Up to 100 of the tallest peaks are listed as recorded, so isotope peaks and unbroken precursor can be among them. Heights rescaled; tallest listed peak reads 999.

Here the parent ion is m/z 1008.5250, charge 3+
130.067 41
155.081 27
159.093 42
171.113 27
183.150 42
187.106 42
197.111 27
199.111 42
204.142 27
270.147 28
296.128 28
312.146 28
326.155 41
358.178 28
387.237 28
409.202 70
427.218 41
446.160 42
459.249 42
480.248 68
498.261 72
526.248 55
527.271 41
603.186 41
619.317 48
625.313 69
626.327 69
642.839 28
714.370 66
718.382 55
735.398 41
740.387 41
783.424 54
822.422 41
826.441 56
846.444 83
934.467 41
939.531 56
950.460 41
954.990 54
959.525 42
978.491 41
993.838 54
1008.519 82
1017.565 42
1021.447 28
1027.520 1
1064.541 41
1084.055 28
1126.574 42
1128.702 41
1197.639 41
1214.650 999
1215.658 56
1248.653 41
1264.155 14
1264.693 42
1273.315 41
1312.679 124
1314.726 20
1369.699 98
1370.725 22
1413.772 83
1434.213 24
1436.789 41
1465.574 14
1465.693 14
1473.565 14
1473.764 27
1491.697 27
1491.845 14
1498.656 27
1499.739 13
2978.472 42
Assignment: IDPTAPLDKVC[Carbamidomethyl]LLGC[Carbamidomethyl]GVPTGLGAVWNTAK (0.90)
Mods: carbamidomethylation on C11 and carbamidomethylation on C15
Chemical formula: C134H219N35O40S2
Mass error: -2.9 ppm
Matched intensity: 45%
Cleavages seen: 9 of 28
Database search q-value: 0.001
Organism: Cucumis melo
Order not shown by the fragments: I1-T4, P6-L13, G14-C15, G16-V17, P18-G20, G22-A23, W25-K29
Explained peaks: 159.093 -> imm W, 171.113 -> int. LG, 409.202 -> b4-18, 427.218 -> b4, 480.248 -> b5-18, 498.261 -> b5, 619.317 -> y5, 718.382 -> y6, 846.444 -> y8, 959.525 -> y9, 978.491 -> y19-18^2, 1008.519 -> precursor^3, 1197.639 -> y12-17, 1214.650 -> y12, 1215.658 -> y12 M+1, 1370.725 -> y14, 1436.789 -> b13

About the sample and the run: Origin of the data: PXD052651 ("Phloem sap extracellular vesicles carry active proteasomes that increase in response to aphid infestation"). The sample analysed here came from Cucumis melo var. momordica. Recorded for this sample: material: phloem sap extracellular vesicles. The proteins underwent trypsin digestion. Acquired on TripleTOF 5600.